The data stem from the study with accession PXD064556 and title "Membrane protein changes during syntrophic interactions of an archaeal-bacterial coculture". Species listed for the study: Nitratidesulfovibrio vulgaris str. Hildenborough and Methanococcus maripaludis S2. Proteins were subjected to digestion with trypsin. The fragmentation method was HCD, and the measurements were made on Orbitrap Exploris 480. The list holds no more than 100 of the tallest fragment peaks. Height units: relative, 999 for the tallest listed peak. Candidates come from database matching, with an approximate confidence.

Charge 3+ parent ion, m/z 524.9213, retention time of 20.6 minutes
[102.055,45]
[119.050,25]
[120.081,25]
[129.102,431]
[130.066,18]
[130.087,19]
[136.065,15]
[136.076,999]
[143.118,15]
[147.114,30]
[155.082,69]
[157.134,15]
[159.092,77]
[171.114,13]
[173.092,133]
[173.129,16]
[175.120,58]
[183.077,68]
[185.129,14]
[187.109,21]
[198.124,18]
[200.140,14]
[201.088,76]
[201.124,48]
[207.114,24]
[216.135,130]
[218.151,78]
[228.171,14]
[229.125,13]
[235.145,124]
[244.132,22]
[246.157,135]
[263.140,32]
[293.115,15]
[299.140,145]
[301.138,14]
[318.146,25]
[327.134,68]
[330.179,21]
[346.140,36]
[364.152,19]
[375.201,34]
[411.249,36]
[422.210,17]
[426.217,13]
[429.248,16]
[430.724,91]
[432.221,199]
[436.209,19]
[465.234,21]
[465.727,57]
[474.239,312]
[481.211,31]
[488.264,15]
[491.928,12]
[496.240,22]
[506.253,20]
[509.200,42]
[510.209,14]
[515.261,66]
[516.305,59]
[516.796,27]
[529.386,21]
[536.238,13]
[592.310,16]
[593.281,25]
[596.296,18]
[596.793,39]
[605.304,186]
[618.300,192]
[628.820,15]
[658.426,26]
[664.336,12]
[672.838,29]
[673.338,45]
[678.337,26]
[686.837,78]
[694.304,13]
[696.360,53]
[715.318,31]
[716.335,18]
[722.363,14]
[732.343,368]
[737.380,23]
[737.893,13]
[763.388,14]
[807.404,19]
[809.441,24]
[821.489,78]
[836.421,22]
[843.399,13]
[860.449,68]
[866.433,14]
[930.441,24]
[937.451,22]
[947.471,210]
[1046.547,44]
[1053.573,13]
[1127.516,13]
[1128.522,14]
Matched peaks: {"y1 +R": 175.120, "y2 +A": 246.157, "y3 +E": 375.201, "y4 +G": 432.221, "y5 +W": 618.300, "y6 +N": 732.343, "y7 +K": 860.449, "y7^2+": 430.724, "y8 +S": 947.471, "y8^2+": 474.239, "y9 +V": 1046.547, "y10^2+ +Y": 605.304, "y11^2+ +Y": 686.837, "y12^2+ +A": 722.363, "b2 +EA": 201.088, "b3 +Y": 364.152, "y5-17^2+": 301.138, "y6-17": 715.318, "y7-17^2+": 422.210, "y8-17": 930.441, "y8-18^2+": 465.234, "y8-17^2+": 465.727, "y9-17^2+": 515.261, "y10-18^2+": 596.296, "y10-17^2+": 596.793, "b2-18": 183.077, "b3-18": 346.140, "b4-18": 509.200, "b8-18": 937.451, "a1": 102.055, "a2": 173.092, "int VS": 187.109, "int SK-18": 198.124, "int SK": 216.135, "int YV-28": 235.145, "int YV": 263.140, "int YY-28": 299.140, "int YY": 327.134, "int SKN": 330.179, "int VSKN": 429.248, "Imm-Y": 136.076, "Imm-W": 159.092}
Interpretation: EAYYVSKNWGEAR
Certainty: very high, 99%
Also possible: none found
Modified residues: none | Elemental formula: C71H101N19O22 | Precursor error: +3.3 ppm | Bonds covered: 12 of 12 | Source protein: Type 2 DNA topoisomerase 6 subunit A (top6A, Q6LXB5) | Residues: 149-161 | Residues the ladder does not order: none